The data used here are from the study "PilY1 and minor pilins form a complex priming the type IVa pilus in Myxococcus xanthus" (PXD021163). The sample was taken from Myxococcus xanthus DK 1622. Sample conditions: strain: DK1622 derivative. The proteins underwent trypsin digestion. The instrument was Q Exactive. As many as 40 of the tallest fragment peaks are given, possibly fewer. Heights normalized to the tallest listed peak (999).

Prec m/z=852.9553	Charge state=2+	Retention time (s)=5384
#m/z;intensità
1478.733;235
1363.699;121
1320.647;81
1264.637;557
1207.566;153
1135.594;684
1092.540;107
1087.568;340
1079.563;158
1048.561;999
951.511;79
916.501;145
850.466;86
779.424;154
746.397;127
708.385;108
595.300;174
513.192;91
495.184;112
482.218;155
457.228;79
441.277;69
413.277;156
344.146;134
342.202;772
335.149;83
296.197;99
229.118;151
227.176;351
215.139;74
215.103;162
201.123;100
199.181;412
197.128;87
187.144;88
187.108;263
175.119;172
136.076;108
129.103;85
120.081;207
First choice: LLDVESPTAAIIFC(cam)R
Certainty: secure
Next best: nothing close
Modified residues: carbamidomethylation on C14
Molecular formula: C76H125N19O23S
Calculated monoisotopic mass: 1703.8916 Da
Precursor error: +2.6 ppm
Intensity explained: 75%
Protein match: DEAD-box ATP-dependent RNA helicase RhpA (deaD, Q1D5I0)
Taxon: Myxococcus xanthus
Neutral mass: 1703.896 Da
Order not fixed by the main ion series: none
Matched peaks:
120.08	imm. F
175.12	y1
187.11	int(DV-CO)
199.18	a2
201.12	int(LD-CO)
215.10	int(DV)
227.18	b2
229.12	int(LD)
335.15	y2
342.20	b3
344.15	int(DVE)
457.23	int(LDVE)
482.22	y3
595.30	y4
708.39	y5
779.42	y6
850.47	y7
951.51	y8
1048.56	y9
1135.59	y10
1264.64	y11
1363.70	y12
1478.73	y13